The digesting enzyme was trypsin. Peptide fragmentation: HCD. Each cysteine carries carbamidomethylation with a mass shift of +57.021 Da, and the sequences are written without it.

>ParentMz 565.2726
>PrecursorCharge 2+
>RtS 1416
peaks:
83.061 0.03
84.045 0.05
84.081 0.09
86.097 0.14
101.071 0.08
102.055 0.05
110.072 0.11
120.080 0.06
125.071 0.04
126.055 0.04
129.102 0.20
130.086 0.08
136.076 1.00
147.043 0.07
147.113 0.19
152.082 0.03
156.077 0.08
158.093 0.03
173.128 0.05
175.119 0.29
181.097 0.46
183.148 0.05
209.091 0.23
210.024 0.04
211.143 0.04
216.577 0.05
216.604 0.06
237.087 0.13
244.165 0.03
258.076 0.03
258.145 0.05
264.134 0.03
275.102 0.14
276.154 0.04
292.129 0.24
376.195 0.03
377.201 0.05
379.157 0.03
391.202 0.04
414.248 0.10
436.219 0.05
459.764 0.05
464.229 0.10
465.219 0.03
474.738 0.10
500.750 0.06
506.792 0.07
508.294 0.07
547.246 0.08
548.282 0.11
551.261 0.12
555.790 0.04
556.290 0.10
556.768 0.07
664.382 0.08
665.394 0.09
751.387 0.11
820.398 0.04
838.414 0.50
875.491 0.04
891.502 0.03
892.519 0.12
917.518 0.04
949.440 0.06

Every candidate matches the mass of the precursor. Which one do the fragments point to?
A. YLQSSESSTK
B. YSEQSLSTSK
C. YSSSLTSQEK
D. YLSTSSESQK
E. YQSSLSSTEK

The answer is E, YQSSLSSTEK. b and y ion matches: 2 for A, 1 for B, 2 for C, 1 for D and 10 for E.

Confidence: firm
Identified fragments: 147.11 (y1) | 276.15 (y2) | 377.20 (y3) | 464.23 (y4) | 551.26 (y5) | 751.39 (y7) | 376.20 (y7^2) | 838.41 (y8) | 292.13 (b2) | 379.16 (b3) | 129.10 (y1-H2O) | 130.09 (y1-NH3) | 258.15 (y2-H2O) | 820.40 (y8-H2O) | 949.44 (y9-NH3) | 474.74 (y9-H2O^2) | 275.10 (b2-NH3) | 264.13 (a2) | 556.77 (parent-NH3^2) | 84.05 (E-H2O immonium) | 84.08 (K-NH3 immonium) | 86.10 (L/I immonium) | 101.07 (Q immonium) | 102.06 (E immonium) | 136.08 (Y immonium)